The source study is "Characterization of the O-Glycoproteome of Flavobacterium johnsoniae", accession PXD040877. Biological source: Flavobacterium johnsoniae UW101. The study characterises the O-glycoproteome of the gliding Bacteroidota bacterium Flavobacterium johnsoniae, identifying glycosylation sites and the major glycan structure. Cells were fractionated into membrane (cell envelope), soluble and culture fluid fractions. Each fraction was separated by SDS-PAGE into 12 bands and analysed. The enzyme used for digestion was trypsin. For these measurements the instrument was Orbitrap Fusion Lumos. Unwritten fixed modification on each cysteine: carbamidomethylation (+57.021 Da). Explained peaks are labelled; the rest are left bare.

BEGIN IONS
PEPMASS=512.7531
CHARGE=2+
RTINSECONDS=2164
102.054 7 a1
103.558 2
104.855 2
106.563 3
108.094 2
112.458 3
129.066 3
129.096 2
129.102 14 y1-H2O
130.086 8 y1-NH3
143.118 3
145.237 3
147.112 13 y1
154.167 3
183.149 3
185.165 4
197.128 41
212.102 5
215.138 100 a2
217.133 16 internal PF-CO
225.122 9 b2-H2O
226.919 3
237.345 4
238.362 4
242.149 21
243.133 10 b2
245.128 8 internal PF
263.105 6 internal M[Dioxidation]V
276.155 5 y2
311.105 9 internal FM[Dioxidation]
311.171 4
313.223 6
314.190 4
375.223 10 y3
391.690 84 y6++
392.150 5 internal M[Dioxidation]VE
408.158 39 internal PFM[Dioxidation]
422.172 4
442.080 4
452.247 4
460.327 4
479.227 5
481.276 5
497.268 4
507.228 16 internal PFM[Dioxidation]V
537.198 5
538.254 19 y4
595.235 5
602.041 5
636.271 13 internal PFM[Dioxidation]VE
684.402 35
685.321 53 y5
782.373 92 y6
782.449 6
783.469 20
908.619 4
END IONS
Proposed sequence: ELPFM[Dioxidation]VEK - 0.90
Monoisotopic mass: 1023.4947 Da
Precursor mass error: -3.0 ppm
Protein: cytochrome-c oxidase (Fjoh_1640, A5FJE3)
Position in protein: 274-281